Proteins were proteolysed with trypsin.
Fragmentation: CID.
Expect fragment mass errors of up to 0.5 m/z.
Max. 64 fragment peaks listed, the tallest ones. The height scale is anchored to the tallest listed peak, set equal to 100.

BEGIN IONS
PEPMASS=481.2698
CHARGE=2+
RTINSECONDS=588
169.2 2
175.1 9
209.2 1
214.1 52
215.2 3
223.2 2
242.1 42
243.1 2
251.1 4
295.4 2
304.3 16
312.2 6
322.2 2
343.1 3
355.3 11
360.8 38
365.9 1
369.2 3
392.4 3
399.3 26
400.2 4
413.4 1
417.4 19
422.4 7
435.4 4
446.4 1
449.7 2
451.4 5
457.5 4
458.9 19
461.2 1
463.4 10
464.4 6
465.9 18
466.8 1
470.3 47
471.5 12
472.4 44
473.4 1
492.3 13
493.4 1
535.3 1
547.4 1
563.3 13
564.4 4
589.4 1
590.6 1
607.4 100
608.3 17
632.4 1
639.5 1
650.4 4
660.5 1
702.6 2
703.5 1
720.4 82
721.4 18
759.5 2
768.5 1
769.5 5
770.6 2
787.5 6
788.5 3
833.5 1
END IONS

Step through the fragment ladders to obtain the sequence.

The 2+ precursor at m/z 481.2698 corresponds to a neutral mass of 960.525 Da.

The y series is read from the C-terminus and starts from water plus a proton (19.018):
y1 175.1: +156.1 = R
y2 312.2: +137.1 = H
y3 399.3: +87.1 = S
y4 470.3: +71.0 = A
y5 607.4: +137.1 = H
y6 720.4: +113.0 = L/I
MH+ - last y ion: 241.1 = possibly K/Q + L/I (order not shown)

The b ladder begins at 1.007 (a proton) and is read from the N-terminus:
b2 242.1: +241.1 = possibly K/Q + L/I (order not shown)
b3 355.3: +113.2 = L/I
b4 492.3: +137.0 = H
b5 563.3: +71.0 = A
b6 650.4: +87.1 = S
b7 787.5: +137.1 = H
Whole peptide (MH+, less water) minus the last b ion: 156.0 = R

Combined: [241.1 Da]LHASHR. These steps give only the mass of each gap. I and L are not distinguished.

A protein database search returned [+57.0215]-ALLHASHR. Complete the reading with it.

Gap 241.1 -> [+57.0215]-AL (241.143)
Calculated mass 960.525 Da; observed 960.525 Da.

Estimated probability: 0.85
Peak labels: 607.4: y5, 720.4: y6, 214.1: a2, 470.3: y4, 472.4: parent-H2O++, 242.1: b2, 360.8: y6++, 399.3: y3, 417.4: y7++, 721.4: y6 13C, 608.3: y5 13C, 304.3: y5++, 563.3: b5, 492.3: b4, 471.5: y4 13C, 355.3: b3, 175.1: y1, 312.2: y2, 787.5: b7, 769.5: b7-H2O, 564.4: b5 13C, 650.4: b6, 400.2: y3 13C, 788.5: b7 13C, 759.5: a7, 770.6: b7-H2O 13C, 493.4: b4 13C